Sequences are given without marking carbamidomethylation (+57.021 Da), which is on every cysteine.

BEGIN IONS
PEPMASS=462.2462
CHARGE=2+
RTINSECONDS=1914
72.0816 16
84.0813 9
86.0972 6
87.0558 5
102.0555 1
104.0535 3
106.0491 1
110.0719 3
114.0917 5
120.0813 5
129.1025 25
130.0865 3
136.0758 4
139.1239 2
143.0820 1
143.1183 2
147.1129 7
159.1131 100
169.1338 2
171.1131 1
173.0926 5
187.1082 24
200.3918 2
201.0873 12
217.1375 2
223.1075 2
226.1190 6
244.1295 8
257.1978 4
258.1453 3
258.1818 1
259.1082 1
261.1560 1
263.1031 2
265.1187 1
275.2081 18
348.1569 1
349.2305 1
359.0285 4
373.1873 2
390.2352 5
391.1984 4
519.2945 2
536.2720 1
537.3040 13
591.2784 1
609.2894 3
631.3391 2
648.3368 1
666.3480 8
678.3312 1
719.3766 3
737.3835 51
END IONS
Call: SVAEFDKK
ID confidence: high, 99%
Not ruled out: none
Mods: none
Formula: C41H66N10O14
Intensity explained: 84%
Backbone bonds with an ion: 6 of 7
Precursor neutral mass: 922.478 Da
Residues whose order the peaks leave open: S1-V2
Assigned peaks: 159.1131 (a2); 737.3835 (y6); 129.1025 (y1-H2O); 187.1082 (b2); 275.2081 (y2); 72.0816 (V immonium); 537.3040 (y4); 201.0873 (internal-AE); 84.0813 (K-NH3 immonium); 244.1295 (internal-DK); 666.3480 (y5); 147.1129 (y1); 390.2352 (y3); 173.0926 (internal-AE-CO); 120.0813 (F immonium); 391.1984 (internal-FDK); 257.1978 (y2-H2O); 258.1453 (b3); 719.3766 (y6-H2O); 130.0865 (y1-NH3); 263.1031 (internal-FD); 143.1183 (internal-VA-CO); 519.2945 (y4-H2O); 648.3368 (y5-H2O); 171.1131 (internal-VA); 258.1818 (y2-NH3); 348.1569 (internal-AEF); 102.0555 (E immonium)

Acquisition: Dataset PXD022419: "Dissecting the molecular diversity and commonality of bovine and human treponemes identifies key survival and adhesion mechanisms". Experimental condition: organism: Treponema phagedenis; material: cell pellet. The peptides come from proteins digested with trypsin. Spectrometer: Q Exactive.